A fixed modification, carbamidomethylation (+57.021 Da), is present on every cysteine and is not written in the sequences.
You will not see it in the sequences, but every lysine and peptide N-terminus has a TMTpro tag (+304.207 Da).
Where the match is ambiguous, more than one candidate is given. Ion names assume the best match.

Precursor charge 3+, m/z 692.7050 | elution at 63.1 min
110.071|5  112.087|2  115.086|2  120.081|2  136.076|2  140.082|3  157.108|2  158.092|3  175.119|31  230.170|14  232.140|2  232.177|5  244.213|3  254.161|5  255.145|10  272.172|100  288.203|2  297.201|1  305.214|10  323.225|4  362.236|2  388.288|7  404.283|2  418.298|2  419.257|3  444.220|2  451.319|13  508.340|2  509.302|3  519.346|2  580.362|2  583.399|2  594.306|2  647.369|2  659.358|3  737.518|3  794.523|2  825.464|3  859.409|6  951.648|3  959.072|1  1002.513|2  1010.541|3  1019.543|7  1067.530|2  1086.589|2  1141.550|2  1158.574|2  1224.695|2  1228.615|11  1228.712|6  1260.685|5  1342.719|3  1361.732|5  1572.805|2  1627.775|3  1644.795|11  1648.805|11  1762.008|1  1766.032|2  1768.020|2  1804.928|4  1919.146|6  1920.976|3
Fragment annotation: 175.12 (y1) | 272.17 (y2) | 419.26 (b1) | 647.37 (b3) | 1019.54 (b6) | 1260.69 (b8) | 1361.73 (b9) | 1804.93 (b13) | 157.11 (y1-H2O) | 158.09 (y1-NH3) | 254.16 (y2-H2O) | 255.15 (y2-NH3) | 1002.51 (b6-NH3) | 112.09 (imm(R-NH3)) | 305.21 (cleaved tag)
Ranked matches:
1. NIDRTDLQTITNDPR 0.99
Modifications: only the fixed ones; Precursor error: -0.0 ppm; Matched intensity: 52%; Bonds covered: 7 of 14; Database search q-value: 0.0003; Source protein: Collagen alpha-3(VI) chain (Col6a3, E9PWQ3); Residues: 1574-1588; Observed mass: 2075.093 Da

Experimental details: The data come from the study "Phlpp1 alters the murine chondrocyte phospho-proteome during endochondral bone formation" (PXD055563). The sample derives from Mus musculus. Sample details: material: chondrocytes; extract: total protein (unenriched); fraction: 06. Digested with trypsin. Spectra from Orbitrap Fusion Lumos.